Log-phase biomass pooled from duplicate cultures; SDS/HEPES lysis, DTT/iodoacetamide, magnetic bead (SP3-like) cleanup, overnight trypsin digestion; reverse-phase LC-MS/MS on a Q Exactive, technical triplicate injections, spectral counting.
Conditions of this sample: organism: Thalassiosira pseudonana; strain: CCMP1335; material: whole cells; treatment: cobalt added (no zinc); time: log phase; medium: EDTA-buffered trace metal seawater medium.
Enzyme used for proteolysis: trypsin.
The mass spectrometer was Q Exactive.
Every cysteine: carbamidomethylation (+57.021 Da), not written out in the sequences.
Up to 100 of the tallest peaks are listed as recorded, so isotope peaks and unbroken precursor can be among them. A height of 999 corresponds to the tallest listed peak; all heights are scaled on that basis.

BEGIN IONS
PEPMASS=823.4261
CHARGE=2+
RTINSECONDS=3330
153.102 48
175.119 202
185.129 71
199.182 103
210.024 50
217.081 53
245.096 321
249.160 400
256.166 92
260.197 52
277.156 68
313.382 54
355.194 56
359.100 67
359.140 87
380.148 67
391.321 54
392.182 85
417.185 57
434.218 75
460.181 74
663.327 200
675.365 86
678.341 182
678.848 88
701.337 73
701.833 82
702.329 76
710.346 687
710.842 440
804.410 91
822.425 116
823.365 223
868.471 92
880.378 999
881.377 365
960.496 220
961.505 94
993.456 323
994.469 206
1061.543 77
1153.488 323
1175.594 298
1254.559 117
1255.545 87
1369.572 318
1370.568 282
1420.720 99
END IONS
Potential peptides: {"ILPM[Oxidation]NTGVEGGETAIK": "90%"}
Calculated mass: 1644.8393 Da; Precursor error: -1.0 ppm; Bonds covered: 7 of 15; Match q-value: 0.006; Precursor neutral mass: 1644.838 Da
Peak labels: a2 at 199.182 | y2 at 260.197 | int(PM[Oxidation]N) at 359.140 | y7 at 675.365 | y14-CH4SO++ at 678.341 | y14-CH4SO++ isotope at 678.848 | y14-H2O++ at 701.337 | y14-NH3++ at 701.833 | y14-NH3++ isotope at 702.329 | y14++ at 710.346 | y14++ isotope at 710.842 | y8 at 804.410 | y10 at 960.496 | y10 isotope at 961.505 | y11 at 1061.543 | y12 at 1175.594
Further peaks fit a co-eluting peptide: IYDTCIGCTQCVR (2+, m/z 823.36): y1 at 175.119 | b2 at 277.156 | b3 at 392.182 | y3 at 434.218 | y5 at 663.327 | b7 at 823.365 | y7 at 880.378 | y8 at 993.456 | y9 at 1153.488 | y11 at 1369.572